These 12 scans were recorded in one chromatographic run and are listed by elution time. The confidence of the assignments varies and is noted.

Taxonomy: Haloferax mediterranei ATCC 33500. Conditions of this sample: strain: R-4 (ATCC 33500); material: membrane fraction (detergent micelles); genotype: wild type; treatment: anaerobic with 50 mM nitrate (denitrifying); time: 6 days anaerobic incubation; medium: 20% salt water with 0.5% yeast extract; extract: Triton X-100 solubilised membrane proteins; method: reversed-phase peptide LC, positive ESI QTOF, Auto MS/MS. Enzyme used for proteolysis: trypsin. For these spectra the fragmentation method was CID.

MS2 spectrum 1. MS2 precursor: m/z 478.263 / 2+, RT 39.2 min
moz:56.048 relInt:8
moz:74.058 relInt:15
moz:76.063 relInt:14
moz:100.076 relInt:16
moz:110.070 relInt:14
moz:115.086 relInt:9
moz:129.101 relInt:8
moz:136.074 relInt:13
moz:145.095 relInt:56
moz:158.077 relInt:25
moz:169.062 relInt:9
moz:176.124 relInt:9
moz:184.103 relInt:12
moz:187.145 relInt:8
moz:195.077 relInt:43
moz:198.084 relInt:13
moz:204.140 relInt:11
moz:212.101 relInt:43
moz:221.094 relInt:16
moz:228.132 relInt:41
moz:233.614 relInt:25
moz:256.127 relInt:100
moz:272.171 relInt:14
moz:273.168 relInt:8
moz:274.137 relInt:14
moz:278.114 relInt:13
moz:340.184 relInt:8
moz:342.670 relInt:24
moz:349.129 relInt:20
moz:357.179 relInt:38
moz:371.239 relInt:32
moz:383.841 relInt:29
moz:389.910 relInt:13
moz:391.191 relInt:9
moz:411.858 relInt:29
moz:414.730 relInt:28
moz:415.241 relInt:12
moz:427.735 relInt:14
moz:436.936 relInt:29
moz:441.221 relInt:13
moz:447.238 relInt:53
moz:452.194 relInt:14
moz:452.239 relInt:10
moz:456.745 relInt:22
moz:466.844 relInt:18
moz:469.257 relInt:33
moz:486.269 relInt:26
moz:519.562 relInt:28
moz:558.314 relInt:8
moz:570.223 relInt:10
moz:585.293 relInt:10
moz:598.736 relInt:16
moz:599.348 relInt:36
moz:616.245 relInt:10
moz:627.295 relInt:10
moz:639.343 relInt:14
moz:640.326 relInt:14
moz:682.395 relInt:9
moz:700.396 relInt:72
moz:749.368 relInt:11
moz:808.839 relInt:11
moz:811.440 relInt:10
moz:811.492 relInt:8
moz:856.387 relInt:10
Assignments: y2 +PR = 272.17, y3 +V = 371.24, y4 +D = 486.27, y5 +L = 599.35, y6 +T = 700.40, y7++ +Q = 414.73, b2 +[Delta:H(2)C(2)]-TQ = 256.13, b3 +T = 357.18, b5 +LD = 585.29, y6-H2O = 682.40, y7-NH3 = 811.44, a1 = 100.08, a2 = 228.13, precursor-H2O++ = 469.26
Suggested sequence: [Delta:H(2)C(2)]-TQTLDVPR (85%)
Calculated mass: 954.5134 Da; Explained intensity: 35%; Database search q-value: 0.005; Observed mass: 954.511 Da

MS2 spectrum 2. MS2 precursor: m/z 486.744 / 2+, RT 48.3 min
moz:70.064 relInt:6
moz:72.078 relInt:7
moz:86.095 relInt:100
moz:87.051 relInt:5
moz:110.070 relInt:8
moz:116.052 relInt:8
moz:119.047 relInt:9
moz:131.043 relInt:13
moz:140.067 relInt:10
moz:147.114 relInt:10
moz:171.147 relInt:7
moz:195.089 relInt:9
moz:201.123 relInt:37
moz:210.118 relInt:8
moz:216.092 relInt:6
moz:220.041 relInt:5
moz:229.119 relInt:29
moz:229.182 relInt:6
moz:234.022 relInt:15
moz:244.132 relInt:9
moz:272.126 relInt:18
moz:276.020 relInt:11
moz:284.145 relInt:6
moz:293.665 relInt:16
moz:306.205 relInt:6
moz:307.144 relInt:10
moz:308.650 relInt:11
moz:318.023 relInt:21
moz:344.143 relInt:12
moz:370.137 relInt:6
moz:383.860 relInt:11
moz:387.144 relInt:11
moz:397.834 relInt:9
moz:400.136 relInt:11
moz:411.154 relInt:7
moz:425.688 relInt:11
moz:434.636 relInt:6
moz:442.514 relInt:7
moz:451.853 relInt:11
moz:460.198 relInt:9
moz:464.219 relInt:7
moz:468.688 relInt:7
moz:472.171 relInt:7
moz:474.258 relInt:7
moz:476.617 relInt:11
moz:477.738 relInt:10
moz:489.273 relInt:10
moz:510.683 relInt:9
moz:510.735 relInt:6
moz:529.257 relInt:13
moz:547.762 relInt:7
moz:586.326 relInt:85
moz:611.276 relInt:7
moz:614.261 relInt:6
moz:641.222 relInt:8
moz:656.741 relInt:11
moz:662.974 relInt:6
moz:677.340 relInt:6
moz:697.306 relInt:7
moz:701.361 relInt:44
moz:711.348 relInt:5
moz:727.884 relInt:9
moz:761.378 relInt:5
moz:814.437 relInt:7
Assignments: y4 = 489.27, y5 +P = 586.33, y5++ = 293.67, y6 +D = 701.36, y7 +I = 814.44, b2 +[Carbamyl]-DI = 272.13, b3 +D = 387.14, a1 = 131.04, a2 = 244.13, precursor-H2O++ = 477.74, P immonium = 70.06, L/I immonium = 86.10
Suggested sequence: [Carbamyl]-DIDPLNSR (80%)
Observed mass: 971.473 Da

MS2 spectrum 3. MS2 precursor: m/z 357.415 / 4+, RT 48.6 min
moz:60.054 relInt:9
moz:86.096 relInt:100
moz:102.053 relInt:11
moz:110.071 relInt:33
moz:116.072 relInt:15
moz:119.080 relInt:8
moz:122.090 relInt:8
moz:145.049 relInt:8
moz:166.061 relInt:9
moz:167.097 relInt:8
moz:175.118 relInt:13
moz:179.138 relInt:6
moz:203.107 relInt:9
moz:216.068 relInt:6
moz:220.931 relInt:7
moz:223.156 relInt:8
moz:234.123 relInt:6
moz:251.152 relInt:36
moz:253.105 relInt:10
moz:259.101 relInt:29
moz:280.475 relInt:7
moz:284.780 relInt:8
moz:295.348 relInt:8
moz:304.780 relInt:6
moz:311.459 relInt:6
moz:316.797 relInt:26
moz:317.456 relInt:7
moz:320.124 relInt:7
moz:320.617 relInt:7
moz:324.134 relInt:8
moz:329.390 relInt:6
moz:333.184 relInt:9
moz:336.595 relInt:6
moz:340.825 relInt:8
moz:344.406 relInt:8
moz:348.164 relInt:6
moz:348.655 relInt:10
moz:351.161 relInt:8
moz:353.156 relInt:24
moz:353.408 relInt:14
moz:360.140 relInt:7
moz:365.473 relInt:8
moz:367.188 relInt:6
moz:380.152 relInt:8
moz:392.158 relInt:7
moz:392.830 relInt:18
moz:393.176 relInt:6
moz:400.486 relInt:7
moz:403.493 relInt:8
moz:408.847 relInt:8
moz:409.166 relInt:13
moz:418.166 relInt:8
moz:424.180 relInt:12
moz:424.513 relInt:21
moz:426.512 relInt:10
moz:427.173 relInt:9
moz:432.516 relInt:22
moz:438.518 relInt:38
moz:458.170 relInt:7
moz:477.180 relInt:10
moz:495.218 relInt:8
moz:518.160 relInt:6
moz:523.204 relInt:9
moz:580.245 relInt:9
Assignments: none made
Suggested sequence: none found
Observed mass: 1425.631 Da

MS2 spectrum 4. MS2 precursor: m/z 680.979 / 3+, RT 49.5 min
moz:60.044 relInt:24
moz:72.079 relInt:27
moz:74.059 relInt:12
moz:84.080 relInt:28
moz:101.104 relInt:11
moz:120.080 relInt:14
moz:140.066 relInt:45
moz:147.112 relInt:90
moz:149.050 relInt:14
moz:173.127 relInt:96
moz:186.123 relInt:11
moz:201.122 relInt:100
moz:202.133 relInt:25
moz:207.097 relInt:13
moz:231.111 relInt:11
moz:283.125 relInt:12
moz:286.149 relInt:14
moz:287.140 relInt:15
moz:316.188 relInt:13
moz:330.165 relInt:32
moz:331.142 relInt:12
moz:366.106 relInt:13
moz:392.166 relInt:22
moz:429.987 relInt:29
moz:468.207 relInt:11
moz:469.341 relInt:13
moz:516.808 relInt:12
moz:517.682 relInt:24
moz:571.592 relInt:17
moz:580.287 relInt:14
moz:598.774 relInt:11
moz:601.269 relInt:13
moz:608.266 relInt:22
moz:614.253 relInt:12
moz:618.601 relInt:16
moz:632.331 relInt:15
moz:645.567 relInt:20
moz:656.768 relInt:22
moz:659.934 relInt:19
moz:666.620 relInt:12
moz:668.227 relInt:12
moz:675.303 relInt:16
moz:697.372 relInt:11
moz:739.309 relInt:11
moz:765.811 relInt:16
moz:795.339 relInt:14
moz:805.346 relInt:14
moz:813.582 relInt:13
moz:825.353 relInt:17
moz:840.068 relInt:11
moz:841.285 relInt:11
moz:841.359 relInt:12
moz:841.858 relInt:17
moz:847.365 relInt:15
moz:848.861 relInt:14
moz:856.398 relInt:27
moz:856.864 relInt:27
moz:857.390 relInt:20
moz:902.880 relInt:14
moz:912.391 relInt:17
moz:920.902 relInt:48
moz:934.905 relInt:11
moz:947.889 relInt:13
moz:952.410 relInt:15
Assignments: none made
Suggested sequence: unassigned
Observed mass: 2039.915 Da

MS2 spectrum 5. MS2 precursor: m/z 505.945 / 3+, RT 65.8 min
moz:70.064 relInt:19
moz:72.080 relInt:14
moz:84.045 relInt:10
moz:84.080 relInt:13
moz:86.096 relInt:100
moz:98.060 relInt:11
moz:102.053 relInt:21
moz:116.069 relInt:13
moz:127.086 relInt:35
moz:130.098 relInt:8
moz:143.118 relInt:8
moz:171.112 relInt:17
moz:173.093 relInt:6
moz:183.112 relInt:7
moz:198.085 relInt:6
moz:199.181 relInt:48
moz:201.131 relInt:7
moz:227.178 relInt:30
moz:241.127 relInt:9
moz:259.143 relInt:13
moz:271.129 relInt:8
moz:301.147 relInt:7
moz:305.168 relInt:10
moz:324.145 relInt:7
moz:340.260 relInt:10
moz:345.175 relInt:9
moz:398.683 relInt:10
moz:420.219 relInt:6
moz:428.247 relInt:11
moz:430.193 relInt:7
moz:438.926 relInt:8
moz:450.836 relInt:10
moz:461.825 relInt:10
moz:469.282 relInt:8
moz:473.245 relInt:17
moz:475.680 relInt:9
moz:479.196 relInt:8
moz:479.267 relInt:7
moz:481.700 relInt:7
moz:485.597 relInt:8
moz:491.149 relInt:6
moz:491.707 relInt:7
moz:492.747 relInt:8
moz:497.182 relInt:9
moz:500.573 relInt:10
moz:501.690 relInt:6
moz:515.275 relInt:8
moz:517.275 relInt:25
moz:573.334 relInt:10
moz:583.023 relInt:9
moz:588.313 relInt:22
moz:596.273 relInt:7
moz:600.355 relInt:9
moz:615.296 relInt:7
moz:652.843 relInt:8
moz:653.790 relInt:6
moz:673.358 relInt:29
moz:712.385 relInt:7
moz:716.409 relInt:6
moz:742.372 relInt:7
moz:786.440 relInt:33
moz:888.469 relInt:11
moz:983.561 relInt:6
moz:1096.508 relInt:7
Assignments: y3 +WSK = 420.22, y4 +P = 517.28, y4++ = 259.14, y5 +A = 588.31, y7 +EK[Carbamyl] = 888.47, y12++ = 673.36, b2 +LG = 171.11, b5 +ASV = 428.25, b6 +S = 515.28, a2 = 143.12, ASVS internal = 345.18, P immonium = 70.06, V immonium = 72.08, E-H2O immonium = 84.05, K-NH3 immonium = 84.08, L/I immonium = 86.10, E immonium = 102.05
Suggested sequence: LGASVSIEK[Carbamyl]APWSK (80%)
Observed mass: 1514.813 Da

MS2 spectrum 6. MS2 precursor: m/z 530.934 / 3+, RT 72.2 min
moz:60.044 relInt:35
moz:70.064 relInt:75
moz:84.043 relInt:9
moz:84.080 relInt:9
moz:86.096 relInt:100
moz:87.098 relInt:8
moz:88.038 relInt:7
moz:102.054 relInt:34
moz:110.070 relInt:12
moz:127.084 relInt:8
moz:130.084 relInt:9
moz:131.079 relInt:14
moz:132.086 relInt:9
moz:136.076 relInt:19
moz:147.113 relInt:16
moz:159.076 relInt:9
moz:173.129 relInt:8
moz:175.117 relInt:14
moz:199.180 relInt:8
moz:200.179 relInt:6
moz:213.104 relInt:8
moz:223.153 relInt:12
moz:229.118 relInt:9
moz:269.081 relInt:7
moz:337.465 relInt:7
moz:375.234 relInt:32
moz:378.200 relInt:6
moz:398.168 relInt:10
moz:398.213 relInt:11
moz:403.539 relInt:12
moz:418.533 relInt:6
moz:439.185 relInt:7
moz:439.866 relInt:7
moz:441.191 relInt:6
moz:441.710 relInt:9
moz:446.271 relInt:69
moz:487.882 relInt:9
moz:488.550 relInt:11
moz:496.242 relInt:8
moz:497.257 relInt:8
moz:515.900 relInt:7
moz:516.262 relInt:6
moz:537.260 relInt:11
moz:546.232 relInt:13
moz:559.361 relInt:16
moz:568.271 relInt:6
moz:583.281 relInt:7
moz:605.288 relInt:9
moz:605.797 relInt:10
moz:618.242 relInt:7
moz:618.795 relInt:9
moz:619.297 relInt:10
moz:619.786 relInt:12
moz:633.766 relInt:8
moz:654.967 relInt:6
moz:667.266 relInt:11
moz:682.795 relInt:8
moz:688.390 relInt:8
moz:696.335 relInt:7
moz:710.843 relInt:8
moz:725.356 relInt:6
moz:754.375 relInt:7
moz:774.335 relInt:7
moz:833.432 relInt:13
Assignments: y1 +R = 175.12, y3 +SI = 375.23, y4 +A = 446.27, y5 +I = 559.36, y6 +E = 688.39, b4 = 546.23, b6 +LD = 774.34, b3-NH3 = 398.17, S immonium = 60.04, E-H2O immonium = 84.04, L/I immonium = 86.10, D immonium = 88.04, E immonium = 102.05, L/I immonium isotope = 87.10
Suggested sequence: K[Carbamyl]QDMLDEEIASIR (85%)
Chemical formula: C65H111N19O25S; Calculated mass: 1589.7719 Da; Explained intensity: 41%; Protein match: Prefoldin subunit alpha (pfdA, I3R0W2); Observed mass: 1589.780 Da

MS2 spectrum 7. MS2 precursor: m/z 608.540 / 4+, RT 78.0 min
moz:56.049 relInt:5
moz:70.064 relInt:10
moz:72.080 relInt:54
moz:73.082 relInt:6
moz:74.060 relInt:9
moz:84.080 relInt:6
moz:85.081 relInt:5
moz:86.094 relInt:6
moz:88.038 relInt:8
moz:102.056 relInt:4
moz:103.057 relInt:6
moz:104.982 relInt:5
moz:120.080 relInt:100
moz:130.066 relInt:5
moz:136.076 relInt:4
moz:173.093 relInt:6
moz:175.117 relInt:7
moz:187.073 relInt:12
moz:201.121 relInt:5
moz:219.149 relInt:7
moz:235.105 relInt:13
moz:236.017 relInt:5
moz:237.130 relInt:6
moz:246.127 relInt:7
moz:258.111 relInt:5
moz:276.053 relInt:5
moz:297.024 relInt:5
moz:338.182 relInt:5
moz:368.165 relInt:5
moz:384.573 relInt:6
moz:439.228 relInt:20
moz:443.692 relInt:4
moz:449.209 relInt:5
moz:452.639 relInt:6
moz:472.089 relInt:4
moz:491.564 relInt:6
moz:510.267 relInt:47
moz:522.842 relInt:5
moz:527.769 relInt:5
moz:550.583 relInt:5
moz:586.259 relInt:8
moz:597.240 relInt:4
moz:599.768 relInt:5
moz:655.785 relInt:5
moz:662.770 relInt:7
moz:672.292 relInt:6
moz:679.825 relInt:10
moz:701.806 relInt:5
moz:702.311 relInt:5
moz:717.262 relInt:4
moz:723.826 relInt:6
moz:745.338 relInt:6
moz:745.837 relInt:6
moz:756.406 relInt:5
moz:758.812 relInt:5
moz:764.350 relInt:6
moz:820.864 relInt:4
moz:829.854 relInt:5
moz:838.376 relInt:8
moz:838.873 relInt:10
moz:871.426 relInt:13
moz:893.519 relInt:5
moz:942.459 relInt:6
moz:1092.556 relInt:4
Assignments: y1 +R = 175.12, y2 +Y = 338.18, y3 +T = 439.23, y4 +A = 510.27, y6 +FV = 756.41, y7 +D = 871.43, y8 +A = 942.46, b2 +EG = 187.07, b13++ = 745.34, b15++ +AD = 838.38, b15-NH3++ = 829.85, a1 = 102.06, TA internal = 173.09, V immonium = 72.08, T immonium = 74.06, D immonium = 88.04, F immonium = 120.08, Y immonium = 136.08, V immonium isotope = 73.08, b13++ isotope = 745.84, b15++ isotope = 838.87
Suggested sequence: EGVK[Carbamyl]FHNGEEFTAADFVATYR (20%); alternatively [Carbamyl]-EGVKFHNGEEFTAADFVATYR (10%)
These differ only in where the modification sits.
Observed mass: 2430.131 Da

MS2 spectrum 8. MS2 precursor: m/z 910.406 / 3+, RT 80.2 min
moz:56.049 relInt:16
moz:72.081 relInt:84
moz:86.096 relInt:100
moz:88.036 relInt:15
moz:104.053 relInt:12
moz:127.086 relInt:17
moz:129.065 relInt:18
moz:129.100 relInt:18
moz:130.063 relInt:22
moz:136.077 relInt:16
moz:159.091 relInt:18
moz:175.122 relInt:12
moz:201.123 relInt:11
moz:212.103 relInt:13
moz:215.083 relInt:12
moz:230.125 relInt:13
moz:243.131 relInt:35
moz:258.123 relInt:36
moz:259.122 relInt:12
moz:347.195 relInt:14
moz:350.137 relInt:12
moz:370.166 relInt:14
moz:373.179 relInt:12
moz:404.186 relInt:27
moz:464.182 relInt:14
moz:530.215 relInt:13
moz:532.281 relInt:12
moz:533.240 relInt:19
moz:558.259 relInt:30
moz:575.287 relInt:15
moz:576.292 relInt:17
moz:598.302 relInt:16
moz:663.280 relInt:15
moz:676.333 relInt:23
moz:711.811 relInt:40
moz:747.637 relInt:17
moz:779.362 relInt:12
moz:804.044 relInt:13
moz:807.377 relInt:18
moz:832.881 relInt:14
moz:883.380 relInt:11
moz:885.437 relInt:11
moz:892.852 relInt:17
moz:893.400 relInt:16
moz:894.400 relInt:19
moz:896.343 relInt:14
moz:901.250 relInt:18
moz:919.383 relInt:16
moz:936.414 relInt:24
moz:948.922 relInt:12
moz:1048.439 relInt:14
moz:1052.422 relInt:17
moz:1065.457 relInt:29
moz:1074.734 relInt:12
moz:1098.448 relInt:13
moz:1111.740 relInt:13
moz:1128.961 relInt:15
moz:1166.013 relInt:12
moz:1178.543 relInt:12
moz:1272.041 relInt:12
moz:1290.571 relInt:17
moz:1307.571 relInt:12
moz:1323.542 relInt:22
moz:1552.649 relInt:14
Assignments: y3 +NDR = 404.19, y4 +K[Carbamyl] = 575.29, y5 +T = 676.33, y6 +M = 807.38, y7 +E = 936.41, y8 +E = 1065.46, y8++ = 533.24, y9 +I = 1178.54, y10 +E = 1307.57, y22++ = 1272.04, b2 +WA = 258.12, b7 = 779.36, b8 +N = 893.40, b12 = 1323.54, y4-NH3 = 558.26, y7-NH3 = 919.38, y8-NH3 = 1048.44, y10-NH3 = 1290.57, b6-H2O = 598.30, a2 = 230.13, IS internal = 201.12, EI internal = 243.13, V immonium = 72.08, L/I immonium = 86.10, M immonium = 104.05, Y immonium = 136.08, W immonium = 159.09
Suggested sequence: WAISSAYNDEEGVEIEEMTK[Carbamyl]NDR (90%)
Chemical formula: C114H173N31O45S; Calculated mass: 2728.1923 Da; Explained intensity: 54%; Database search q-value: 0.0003; Protein match: Nitrous-oxide reductase (nosZ, I3R9L6); Observed mass: 2728.196 Da

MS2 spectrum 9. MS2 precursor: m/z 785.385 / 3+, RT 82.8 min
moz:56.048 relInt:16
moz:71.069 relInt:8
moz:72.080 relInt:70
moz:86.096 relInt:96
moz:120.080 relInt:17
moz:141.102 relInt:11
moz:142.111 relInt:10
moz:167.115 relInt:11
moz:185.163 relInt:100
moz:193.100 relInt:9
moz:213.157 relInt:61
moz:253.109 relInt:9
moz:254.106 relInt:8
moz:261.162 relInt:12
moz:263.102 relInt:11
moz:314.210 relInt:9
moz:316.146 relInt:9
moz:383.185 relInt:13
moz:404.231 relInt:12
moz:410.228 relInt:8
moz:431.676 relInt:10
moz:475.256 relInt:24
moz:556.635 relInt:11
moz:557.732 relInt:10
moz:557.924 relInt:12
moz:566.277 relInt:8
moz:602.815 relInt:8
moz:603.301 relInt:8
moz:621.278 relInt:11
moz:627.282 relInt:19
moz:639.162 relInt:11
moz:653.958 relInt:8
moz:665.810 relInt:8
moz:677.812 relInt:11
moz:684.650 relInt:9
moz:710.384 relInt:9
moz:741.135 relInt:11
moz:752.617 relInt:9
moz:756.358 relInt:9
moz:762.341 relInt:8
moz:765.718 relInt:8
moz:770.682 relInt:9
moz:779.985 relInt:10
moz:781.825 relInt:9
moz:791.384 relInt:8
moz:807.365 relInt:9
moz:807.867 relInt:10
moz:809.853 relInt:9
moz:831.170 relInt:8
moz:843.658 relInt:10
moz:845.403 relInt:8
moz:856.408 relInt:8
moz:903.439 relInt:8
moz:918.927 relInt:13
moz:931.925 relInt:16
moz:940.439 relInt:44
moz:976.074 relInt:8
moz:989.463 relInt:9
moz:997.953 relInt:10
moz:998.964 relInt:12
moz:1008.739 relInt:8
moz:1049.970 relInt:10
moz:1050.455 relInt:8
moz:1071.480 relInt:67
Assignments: none made
Suggested sequence: no confident match
Observed mass: 2353.133 Da

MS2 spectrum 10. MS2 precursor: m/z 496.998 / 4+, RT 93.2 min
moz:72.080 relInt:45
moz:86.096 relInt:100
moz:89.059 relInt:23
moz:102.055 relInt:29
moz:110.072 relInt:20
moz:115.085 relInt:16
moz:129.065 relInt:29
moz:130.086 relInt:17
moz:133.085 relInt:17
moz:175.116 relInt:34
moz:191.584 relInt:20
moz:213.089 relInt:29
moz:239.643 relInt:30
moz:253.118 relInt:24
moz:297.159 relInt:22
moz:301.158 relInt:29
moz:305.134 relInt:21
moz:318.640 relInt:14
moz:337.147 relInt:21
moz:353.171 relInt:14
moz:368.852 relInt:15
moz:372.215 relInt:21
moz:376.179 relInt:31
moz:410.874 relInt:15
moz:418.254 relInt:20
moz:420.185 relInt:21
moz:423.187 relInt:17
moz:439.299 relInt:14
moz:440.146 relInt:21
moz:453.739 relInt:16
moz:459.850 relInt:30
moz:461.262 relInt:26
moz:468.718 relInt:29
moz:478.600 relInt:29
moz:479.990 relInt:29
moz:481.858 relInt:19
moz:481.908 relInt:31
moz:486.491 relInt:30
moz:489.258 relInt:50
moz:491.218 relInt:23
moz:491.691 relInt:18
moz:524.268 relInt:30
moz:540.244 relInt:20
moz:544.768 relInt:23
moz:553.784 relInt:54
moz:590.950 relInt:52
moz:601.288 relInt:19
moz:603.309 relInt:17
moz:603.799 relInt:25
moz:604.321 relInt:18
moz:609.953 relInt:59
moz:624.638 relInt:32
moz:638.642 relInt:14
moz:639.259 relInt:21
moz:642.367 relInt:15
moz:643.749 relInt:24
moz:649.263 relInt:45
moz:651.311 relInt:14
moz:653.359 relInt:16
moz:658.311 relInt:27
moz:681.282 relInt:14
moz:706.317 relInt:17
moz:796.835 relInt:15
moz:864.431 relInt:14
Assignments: y1 +R = 175.12, y3++ +RF = 239.64, y4++ +D = 297.16, y7++ +LAE = 453.74, y8++ +A = 489.26, y9++ +E = 553.78, y10++ +V = 603.31, y15+++ = 590.95, y16+++ +T = 624.64, b6 = 681.28, y3-NH3 = 461.26, y5-NH3++ = 353.17, y9-H2O++ = 544.77, V immonium = 72.08, L/I immonium = 86.10, E immonium = 102.06
Suggested sequence: LTAEVEVVEALAEDRFR + a calcium ion in place of two protons (+37.947 Da) (site open) (90%)
Observed mass: 1983.963 Da

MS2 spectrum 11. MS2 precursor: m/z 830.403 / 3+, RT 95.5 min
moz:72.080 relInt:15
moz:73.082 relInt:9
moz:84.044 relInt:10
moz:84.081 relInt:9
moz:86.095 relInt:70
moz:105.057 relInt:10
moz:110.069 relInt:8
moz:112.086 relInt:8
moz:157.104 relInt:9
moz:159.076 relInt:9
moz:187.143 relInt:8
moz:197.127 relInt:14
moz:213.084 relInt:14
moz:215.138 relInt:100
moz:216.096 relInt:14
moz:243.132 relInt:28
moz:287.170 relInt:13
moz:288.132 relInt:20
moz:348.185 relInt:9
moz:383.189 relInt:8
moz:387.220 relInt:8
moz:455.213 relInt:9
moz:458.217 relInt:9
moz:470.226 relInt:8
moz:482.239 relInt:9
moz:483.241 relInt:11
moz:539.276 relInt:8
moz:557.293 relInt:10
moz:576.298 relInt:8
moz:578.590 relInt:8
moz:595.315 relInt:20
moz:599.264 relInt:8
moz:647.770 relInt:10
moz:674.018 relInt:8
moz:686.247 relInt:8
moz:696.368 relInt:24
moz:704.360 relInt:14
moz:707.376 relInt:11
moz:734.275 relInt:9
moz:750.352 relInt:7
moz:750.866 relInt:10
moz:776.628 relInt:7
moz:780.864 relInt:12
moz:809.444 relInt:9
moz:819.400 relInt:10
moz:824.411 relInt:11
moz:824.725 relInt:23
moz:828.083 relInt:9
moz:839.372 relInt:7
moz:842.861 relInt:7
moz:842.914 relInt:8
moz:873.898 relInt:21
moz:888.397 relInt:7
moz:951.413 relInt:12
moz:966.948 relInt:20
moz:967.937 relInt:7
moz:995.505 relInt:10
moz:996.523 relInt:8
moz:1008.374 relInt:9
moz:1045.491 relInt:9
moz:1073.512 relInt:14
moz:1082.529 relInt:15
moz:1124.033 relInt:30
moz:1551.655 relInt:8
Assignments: y4 = 482.24, y5 +L = 595.32, y6 +T = 696.37, y7 +L = 809.44, y9 +GE = 995.51, y10 +S = 1082.53, y14++ = 780.86, y16++ +AD = 873.90, y18++ +SV = 966.95, y21++ +GGV = 1073.51, y22++ +T = 1124.03, b2 +EI = 243.13, b5 +TGG = 458.22, b6 +V = 557.29, b4-H2O = 383.19, b6-H2O = 539.28, a2 = 215.14, precursor-H2O+++ = 824.41, precursor-NH3+++ = 824.73, TG internal = 159.08, TGG internal = 216.10, V immonium = 72.08, E-H2O immonium = 84.04, L/I immonium = 86.10, R-NH3 immonium = 112.09
Suggested sequence: EITGGVSVADMPDLSGELTLYSGR and a sodium ion in place of a proton (+21.982 Da), position not fixed by the fragments (90%)
Protein match: ABC-type iron(III) transport system,substrate-binding protein (sfuA, I3R5I9); Observed mass: 2488.187 Da

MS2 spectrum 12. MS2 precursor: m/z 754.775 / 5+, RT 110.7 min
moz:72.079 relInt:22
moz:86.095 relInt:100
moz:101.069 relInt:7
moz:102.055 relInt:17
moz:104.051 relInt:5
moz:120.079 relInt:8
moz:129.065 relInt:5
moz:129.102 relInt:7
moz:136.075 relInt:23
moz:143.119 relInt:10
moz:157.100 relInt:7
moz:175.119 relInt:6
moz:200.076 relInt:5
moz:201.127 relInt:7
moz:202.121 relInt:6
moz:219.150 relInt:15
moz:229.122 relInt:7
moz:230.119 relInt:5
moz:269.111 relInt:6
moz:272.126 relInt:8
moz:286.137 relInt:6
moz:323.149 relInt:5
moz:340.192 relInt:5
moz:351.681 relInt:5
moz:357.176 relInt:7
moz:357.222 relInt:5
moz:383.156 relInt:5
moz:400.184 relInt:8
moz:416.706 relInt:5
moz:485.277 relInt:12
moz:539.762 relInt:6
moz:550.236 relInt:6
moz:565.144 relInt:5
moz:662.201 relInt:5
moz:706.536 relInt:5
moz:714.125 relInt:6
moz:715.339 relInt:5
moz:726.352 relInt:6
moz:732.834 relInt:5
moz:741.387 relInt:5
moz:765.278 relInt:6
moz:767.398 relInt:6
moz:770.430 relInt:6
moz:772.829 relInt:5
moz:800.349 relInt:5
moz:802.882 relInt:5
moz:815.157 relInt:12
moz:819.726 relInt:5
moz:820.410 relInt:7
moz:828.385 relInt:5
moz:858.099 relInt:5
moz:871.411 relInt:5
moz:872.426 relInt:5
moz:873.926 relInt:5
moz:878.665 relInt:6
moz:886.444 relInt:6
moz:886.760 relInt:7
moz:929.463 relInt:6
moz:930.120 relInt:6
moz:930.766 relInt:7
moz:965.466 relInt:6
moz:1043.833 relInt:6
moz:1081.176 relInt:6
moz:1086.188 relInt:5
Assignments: none made
Suggested sequence: unassigned
Observed mass: 3768.839 Da